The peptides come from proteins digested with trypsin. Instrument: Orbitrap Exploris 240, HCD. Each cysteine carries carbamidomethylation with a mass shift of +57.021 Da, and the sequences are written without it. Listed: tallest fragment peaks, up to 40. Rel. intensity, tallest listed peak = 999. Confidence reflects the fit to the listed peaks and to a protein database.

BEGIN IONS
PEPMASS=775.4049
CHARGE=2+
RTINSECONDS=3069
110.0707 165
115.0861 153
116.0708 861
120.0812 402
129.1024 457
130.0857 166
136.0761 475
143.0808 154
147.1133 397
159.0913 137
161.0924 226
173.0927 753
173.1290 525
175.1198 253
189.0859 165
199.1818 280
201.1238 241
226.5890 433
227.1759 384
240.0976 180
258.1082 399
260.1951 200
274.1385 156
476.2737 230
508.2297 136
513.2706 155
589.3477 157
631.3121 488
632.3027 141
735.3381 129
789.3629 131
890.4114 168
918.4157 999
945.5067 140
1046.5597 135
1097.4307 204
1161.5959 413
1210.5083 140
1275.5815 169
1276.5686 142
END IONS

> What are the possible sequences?
TSSIDTNELITDLK
Est. probability: 0.99

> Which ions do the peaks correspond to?
y1-H2O (129.1024) | y1-NH3 (130.0857) | y1 (147.1133) | a2 (161.0924) | b2 (189.0859) | b3-H2O (258.1082) | y2 (260.1951) | y4 (476.2737) | y5 (589.3477) | y8 (945.5067) | y9 (1046.5597) | y10 (1161.5959)